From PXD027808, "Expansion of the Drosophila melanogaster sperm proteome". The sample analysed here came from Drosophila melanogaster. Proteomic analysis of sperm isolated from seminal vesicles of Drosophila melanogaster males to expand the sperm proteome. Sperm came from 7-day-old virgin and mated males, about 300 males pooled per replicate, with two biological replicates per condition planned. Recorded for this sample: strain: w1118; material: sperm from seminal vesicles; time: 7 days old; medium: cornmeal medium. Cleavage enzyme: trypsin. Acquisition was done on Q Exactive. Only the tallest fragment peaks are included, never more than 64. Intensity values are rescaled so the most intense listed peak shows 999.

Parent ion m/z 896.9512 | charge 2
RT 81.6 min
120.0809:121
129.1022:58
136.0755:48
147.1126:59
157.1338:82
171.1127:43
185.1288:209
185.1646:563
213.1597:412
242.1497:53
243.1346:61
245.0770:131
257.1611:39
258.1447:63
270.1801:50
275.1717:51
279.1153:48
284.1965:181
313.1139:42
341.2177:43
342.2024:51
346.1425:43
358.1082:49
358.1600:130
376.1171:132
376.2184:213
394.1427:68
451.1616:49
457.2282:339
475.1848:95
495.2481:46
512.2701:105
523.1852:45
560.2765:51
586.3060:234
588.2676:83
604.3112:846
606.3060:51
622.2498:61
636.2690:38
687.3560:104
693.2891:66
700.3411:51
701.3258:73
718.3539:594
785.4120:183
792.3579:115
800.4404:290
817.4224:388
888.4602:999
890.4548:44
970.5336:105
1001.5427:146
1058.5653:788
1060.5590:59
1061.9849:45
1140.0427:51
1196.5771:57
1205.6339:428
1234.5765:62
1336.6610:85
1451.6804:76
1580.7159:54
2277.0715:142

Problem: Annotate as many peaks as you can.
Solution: 147.11 (y1+); 275.17 (y2+); 376.22 (y3+); 604.31 (y5+); 718.35 (y6+); 817.42 (y7+); 888.46 (y8+); 1001.54 (y9+); 1058.57 (y10+); 1205.63 (y11+); 1336.66 (y12+); 213.16 (b2+); 342.20 (b3+); 457.23 (b4+); 588.27 (b5+); 792.36 (b7+); 129.10 (y1-H2O+); 257.16 (y2-H2O+); 258.14 (y2-NH3+); 586.31 (y5-H2O+); 700.34 (y6-H2O+); 701.33 (y6-NH3+); 185.16 (a2+); 560.28 (a5+); 157.13 (int IA-CO); 171.11 (int GI); 185.13 (int IA); 242.15 (int GIA); 243.13 (int IE); 245.08 (int ED); 279.12 (int MF); 284.20 (int IAV); 341.22 (int GIAV); 358.11 (int EDM-H2O); 358.16 (int IED); 376.12 (int EDM); 394.14 (int DMF); 451.16 (int DMFG); 523.19 (int EDMF); 120.08 (F immonium)

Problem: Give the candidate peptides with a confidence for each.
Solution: VIEDMFGIAVNPMTQK
Confidence: firm

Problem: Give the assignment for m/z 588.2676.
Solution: The peak at m/z 588.2676 is assigned to b5+, which represents the first 5 residues (VIEDM), charge 1+.

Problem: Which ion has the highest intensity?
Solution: Peak at m/z 888.4602, assigned y8+: the last 8 residues (AVNPMTQK), charge 1+.